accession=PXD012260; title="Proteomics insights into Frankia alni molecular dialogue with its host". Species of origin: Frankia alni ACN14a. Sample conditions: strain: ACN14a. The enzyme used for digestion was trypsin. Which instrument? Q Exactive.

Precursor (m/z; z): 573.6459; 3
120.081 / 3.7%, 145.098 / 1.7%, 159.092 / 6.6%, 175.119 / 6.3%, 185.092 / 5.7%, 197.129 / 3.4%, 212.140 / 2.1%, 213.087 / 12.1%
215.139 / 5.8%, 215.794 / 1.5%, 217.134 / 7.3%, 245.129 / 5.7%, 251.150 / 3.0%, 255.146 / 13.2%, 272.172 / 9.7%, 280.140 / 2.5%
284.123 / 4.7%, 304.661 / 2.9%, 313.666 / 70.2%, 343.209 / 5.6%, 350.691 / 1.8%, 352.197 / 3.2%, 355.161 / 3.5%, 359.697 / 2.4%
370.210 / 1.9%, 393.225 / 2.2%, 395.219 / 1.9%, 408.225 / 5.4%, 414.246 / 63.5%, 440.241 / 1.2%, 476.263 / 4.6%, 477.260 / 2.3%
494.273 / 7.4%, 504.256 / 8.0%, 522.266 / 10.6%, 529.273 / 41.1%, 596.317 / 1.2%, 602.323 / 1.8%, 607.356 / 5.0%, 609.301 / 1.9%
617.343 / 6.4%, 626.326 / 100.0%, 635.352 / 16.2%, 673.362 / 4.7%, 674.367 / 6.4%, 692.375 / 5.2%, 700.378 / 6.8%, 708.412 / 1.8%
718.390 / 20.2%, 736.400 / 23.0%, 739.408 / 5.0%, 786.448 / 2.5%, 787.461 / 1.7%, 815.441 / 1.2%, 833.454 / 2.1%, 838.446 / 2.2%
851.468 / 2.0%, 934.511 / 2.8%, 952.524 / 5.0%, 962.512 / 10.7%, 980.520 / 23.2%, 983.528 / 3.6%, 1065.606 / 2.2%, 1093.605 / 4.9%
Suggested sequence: ELAAHLTPFLPDAAPR
Est. probability: 99%
Chemical formula: C79H123N21O22 | Matched intensity: 89% | Measured neutral mass: 1717.916 Da | Residues whose order the peaks leave open: E1-H5
Explained peaks:
- 175.119: y(1) +R
- 272.172: y(2) +P
- 343.209: y(3) +A
- 414.246: y(4) +A
- 529.273: y(5) +D
- 626.326: y(6) +P
- 313.666: y(6)^2
- 739.408: y(7) +L
- 370.210: y(7)^2
- 983.528: y(9) +PF
- 522.266: b(5)
- 635.352: b(6) +L
- 736.400: b(7) +T
- 833.454: b(8) +P
- 980.520: b(9) +F
- 1093.605: b(10) +L
- 255.146: y(2)-NH3
- 609.301: y(6)-NH3
- 304.661: y(6)-H2O^2
- 504.256: b(5)-H2O
- 617.343: b(6)-H2O
- 718.390: b(7)-H2O
- 359.697: b(7)-H2O^2
- 815.441: b(8)-H2O
- 408.225: b(8)-H2O^2
- 962.512: b(9)-H2O
- 215.139: a(2)
- 494.273: a(5)
- 607.356: a(6)
- 952.524: a(9)
- 1065.606: a(10)
- 185.092: int(PD-CO)
- 213.087: int(PD)
- 217.134: int(PF-CO)
- 245.129: int(PF)
- 251.150: int(HL)
- 280.140: int(AAH)
- 284.123: int(PDA)
- 352.197: int(HLT)
- 355.161: int(PDAA)
- 393.225: int(LAAH)
- 120.081: F immonium